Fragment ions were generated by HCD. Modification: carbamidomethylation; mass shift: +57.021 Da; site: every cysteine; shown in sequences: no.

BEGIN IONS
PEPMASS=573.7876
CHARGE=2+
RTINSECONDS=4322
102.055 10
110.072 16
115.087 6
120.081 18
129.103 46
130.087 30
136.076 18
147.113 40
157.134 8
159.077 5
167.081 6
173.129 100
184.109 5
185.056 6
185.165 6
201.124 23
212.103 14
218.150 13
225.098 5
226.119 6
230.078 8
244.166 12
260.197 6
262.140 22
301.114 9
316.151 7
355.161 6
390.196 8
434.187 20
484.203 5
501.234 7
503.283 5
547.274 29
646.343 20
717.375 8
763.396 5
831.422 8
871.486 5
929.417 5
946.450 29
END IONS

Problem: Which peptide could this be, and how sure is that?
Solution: {"SLDNAVLGDDK": "99%"}

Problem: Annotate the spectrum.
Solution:
ion	m/z
y(1) +K	147.113
y(2) +D	262.140
y(4) +GD	434.187
y(5) +L	547.274
y(6) +V	646.343
y(7) +A	717.375
y(8) +N	831.422
y(9) +D	946.450
b(2) +SL	201.124
b(3) +D	316.151
b(5) +NA	501.234
y(1)-18	129.103
y(1)-17	130.087
y(9)-17	929.417
b(5)-17	484.203
a(2)	173.129
internal-DN	230.078
internal-DNA	301.114